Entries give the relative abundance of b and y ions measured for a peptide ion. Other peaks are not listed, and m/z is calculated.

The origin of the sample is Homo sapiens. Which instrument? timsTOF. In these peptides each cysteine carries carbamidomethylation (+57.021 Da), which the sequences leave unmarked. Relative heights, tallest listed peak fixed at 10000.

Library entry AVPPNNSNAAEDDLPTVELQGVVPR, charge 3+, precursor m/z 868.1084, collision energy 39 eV
* 597.85:10000 "y11++"
* 527.33:9897 "y5"
* 272.17:4949 "y2"
* 1194.68:4607 "y11"
* 328.20:4556 "y6++"
* 897.52:3770 "y8"
* 371.24:3247 "y3"
* 996.58:3115 "y9"
* 654.39:2983 "y12++"
* 768.47:2854 "y7"
* 470.31:2695 "y4"
* 869.45:2512 "y16++"
* 593.30:2303 "b6"
* 1097.63:2120 "y10"
* 655.39:1963 "y6"
* 1295.55:1963 "b13"
* 769.41:1519 "y14++"
* 794.38:1414 "b8"
* 1180.52:1335 "b12"
* 1408.63:1309 "b14"
* 865.42:1230 "b9"
* 936.45:995 "b10"
* 1307.77:916 "y12"

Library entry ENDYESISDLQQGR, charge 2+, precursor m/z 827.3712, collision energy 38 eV
* 803.40:10000 "y7"
* 360.20:6807 "y3"
* 738.26:4919 "b6"
* 359.12:4626 "b3"
* 522.18:4072 "b4"
* 916.48:4072 "y8"
* 851.34:3518 "b7"
* 232.14:3486 "y2"
* 651.23:3193 "b5"
* 488.26:2932 "y4"
* 601.34:2834 "y5"
* 1003.52:2800 "y9"
* 1053.40:2800 "b9"
* 716.37:2443 "y6"
* 244.09:2313 "b2"
* 1410.65:2280 "y12"
* 1132.56:2150 "y10"
* 1166.48:880 "b10"

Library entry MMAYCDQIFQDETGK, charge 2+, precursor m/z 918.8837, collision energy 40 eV
* 305.18:10000 "y3"
* 657.22:7964 "b5"
* 263.09:7432 "b2"
* 334.13:6816 "b3"
* 549.25:5752 "y5"
* 497.19:5664 "b4"
* 1013.39:5132 "b8"
* 937.46:4778 "y8"
* 1340.58:3716 "y11"
* 677.31:2920 "y6"
* 824.38:2654 "y7"

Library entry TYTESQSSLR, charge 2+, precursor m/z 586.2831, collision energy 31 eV
* 907.45:10000 "y8"
* 677.36:5190 "y6"
* 884.36:2115 "b8"
* 265.12:1902 "b2"
* 462.27:1324 "y4"
* 590.33:1304 "y5"
* 366.17:1239 "b3"
* 806.40:940 "y7"

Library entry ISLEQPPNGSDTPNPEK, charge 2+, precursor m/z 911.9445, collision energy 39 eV
* 571.31:10000 "b5"
* 443.25:4365 "b4"
* 584.30:3521 "y5"
* 668.36:3450 "b6"
* 1252.58:2605 "y12"

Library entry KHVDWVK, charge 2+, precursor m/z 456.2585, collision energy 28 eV
* 783.41:10000 "y6"
* 547.29:7749 "y4"
* 666.34:6309 "b5"
* 646.36:5317 "y5"
* 365.23:5181 "b3"
* 432.26:4819 "y3"
* 246.18:3469 "y2"
* 765.40:2703 "b6"
* 480.26:2433 "b4"

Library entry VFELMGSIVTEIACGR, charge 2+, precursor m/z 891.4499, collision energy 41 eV
* 489.27:10000 "b4"
* 905.45:8730 "y8"
* 1162.59:5229 "y11"
* 376.19:5078 "b3"
* 1293.63:4214 "y12"
* 620.31:3806 "b5"
* 877.45:3806 "b8"
* 976.52:3096 "b9"
* 576.29:2842 "y5"
* 764.36:2284 "b7"
* 677.33:1879 "b6"
* 1018.53:1879 "y9"
* 806.38:1827 "y7"
* 1105.57:1776 "y10"

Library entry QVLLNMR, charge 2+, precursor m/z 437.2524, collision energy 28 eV
* 420.20:10000 "y3"
* 533.29:8403 "y4"
* 646.37:6636 "y5"
* 228.13:5605 "b2"
* 341.22:5347 "b3"
* 745.44:4785 "y6"
* 306.16:3794 "y2"